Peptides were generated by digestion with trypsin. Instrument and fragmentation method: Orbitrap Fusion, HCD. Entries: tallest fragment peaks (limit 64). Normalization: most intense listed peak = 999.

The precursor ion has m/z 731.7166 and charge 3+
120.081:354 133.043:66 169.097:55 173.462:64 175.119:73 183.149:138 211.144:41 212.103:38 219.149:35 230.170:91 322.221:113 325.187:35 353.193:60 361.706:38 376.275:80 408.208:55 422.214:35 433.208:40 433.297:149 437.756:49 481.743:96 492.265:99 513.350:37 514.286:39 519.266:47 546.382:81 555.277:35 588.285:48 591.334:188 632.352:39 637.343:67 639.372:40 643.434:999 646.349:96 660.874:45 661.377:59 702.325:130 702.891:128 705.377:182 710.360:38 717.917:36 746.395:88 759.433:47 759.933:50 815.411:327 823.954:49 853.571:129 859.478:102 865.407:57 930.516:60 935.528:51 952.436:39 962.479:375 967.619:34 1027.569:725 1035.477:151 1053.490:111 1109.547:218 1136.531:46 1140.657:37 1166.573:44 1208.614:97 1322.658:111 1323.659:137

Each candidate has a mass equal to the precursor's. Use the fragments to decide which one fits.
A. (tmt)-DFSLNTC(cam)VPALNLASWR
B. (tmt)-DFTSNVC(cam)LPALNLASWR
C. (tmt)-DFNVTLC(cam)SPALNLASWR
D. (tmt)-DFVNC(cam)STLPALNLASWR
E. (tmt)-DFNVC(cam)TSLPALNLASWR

Best fit: D

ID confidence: very high
Peak annotations: 1027.569 -> y9; 120.081 -> Imm-F; 591.334 -> b3; 705.377 -> b4; 1035.477 -> b7-H2O; 1053.490 -> b7; 859.478 -> y7; 492.265 -> b2; 230.170 -> cleaved tag; 746.395 -> y6; 175.119 -> y1; 133.043 -> Imm-C(cam); 930.516 -> y8; 865.407 -> b5; 519.266 -> y4; 1166.573 -> b8; 632.352 -> y5; 514.286 -> y9++; 952.436 -> b6; 1140.657 -> y10